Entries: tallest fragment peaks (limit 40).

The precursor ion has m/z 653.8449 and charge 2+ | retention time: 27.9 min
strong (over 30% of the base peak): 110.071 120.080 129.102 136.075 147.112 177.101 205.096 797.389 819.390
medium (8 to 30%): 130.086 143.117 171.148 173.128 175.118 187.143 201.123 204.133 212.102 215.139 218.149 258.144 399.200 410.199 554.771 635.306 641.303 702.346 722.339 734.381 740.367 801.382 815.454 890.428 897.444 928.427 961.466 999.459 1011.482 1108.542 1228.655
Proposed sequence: VVPNYNTMGLAK (confidence 99%)
Modified residues: none
Formula: C58H95N15O17S
Error: +0.1 ppm
Bond coverage: 6 of 11
Order not shown by the fragments: N6-L10
Peak labels: y1 (147.112), y2 (218.149), y7 (734.381), y8 (897.444), y9 (1011.482), y10 (1108.542), y10 2+ (554.771), y1-H2O (129.102), y1-NH3 (130.086), y2-NH3 (201.123), a2 (171.148), imm Y (136.075)

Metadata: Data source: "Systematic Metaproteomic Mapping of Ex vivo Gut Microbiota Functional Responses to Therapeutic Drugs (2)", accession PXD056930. For digestion, trypsin was used. The spectra come from Orbitrap Exploris 480, and fragmentation was by HCD.